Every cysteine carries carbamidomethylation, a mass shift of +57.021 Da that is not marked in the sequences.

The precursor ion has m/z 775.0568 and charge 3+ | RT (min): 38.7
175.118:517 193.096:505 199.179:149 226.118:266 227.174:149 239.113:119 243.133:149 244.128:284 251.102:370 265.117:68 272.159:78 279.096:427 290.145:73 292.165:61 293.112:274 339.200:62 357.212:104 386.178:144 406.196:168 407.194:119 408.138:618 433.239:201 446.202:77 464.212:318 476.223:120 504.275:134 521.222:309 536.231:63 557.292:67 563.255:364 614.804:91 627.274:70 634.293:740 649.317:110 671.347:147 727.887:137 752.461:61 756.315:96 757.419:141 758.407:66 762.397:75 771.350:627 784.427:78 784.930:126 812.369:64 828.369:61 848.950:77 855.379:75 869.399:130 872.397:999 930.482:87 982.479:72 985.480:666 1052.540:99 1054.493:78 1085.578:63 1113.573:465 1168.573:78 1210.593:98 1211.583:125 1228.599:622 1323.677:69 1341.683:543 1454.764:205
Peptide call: GYKDYELIIDKLTHASWDR (0.99)
PTMs: none; Molecular formula: C106H159N27O32; Calculated mass: 2322.1644 Da; Precursor error: -6.8 ppm; Intensity explained: 87%; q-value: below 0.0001; Protein's organism: Flavobacterium johnsoniae; Observed mass: 2322.149 Da
Annotation: 175.118 (y1) | 193.096 (a2) | 199.179 (internal-LI-CO) | 227.174 (internal-LI) | 239.113 (internal-TH) | 243.133 (internal-EL) | 244.128 (internal-KD) | 251.102 (internal-DY-CO) | 265.117 (internal-YE-CO) | 279.096 (internal-DY) | 290.145 (y2) | 292.165 (internal-YK) | 293.112 (internal-YE) | 357.212 (internal-IDK) | 386.178 (y6^2+) | 406.196 (internal-YEL) | 408.138 (internal-DYE) | 446.202 (b4-H2O) | 464.212 (b4) | 476.223 (y3) | 521.222 (internal-DYEL) | 536.231 (internal-KDYE) | 557.292 (y9^2+) | 563.255 (y4) | 614.804 (y10^2+) | 627.274 (b5) | 634.293 (y5) | 671.347 (y11^2+) | 727.887 (y12^2+) | 756.315 (b6) | 771.350 (y6) | 784.427 (y13^2+) | 784.930 (y13^2+ iso1) | 848.950 (y14^2+) | 869.399 (b7) | 872.397 (y7) | 930.482 (y15^2+) | 982.479 (b8) | 985.480 (y8) | 1113.573 (y9) | 1210.593 (b10) | 1211.583 (y10-NH3) | 1228.599 (y10) | 1323.677 (y11-H2O) | 1341.683 (y11) | 1454.764 (y12)

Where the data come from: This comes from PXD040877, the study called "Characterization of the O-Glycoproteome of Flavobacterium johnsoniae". The sample originates from Flavobacterium johnsoniae UW101. Experimental condition: strain: UW101; material: soluble fraction; extract: SDS-PAGE gel bands, trypsin digest. The proteins underwent trypsin digestion. Measurements were performed with Orbitrap Fusion Lumos as the instrument.